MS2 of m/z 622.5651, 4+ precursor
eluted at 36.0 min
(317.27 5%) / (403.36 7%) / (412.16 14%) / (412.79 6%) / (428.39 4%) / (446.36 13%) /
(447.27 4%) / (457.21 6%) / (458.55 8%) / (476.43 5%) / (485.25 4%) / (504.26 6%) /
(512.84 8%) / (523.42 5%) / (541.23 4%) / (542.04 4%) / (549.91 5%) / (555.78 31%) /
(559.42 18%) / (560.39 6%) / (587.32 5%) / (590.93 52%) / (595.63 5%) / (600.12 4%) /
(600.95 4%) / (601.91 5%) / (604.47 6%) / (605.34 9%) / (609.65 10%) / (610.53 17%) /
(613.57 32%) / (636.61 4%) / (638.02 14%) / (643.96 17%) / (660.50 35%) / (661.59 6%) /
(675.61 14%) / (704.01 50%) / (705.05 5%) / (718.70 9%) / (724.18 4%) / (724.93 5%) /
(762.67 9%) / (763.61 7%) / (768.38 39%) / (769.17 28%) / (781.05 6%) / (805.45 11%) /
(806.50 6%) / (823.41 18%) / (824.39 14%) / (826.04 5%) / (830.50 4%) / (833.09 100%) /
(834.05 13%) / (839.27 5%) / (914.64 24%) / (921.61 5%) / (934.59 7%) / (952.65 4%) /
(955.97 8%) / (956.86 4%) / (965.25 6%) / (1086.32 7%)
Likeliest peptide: LYRSFR(+0.98)QEVPEEEYTIELGK
Conf.: fairly high
Other contenders: LYR(+0.98)SFRQEVPEEEYTIELGK (very low)
The fragments leave the site open.
PTMs: citrullination on R6 | Theoretical neutral mass: 2486.2329 Da | Matched intensity: 45% | Order not fixed by the main ion series: L1-V9, P10-E12, L18-K20
Peak annotations (top candidate): 317.27 (y3) | 446.36 (y4) | 559.42 (y5) | 660.50 (y6) | 823.41 (y7) | 590.93 (b9 2+) | 512.84 (b12 3+) | 555.78 (b13 3+) | 914.64 (b14 2+) | 965.25 (b15 2+) | 643.96 (b15 3+) | 1086.32 (b17 2+) | 428.39 (y4-H2O) | 805.45 (y7-H2O) | 955.97 (b15-H2O 2+) | 704.01 (y12 2+ or b11 2+) | 768.38 (y13 2+ or b12 2+) | 447.27 (y4 M+1) | 560.39 (y5 M+1) | 661.59 (y6 M+1)

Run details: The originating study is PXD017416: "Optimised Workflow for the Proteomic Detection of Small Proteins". The specimen is from Bacillus subtilis subsp. subtilis str. 168. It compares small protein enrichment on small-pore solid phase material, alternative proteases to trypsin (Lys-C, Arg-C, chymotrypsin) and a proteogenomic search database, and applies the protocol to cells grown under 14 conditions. Experimental condition: strain: 168 trp+; material: cells (intracellular proteins); extract: Lys-C digest; method: LTQ Orbitrap Elite, CID. enzyme=trypsin. Peptides were fragmented with CID. The fragment scans are low resolution (about ±0.5 m/z).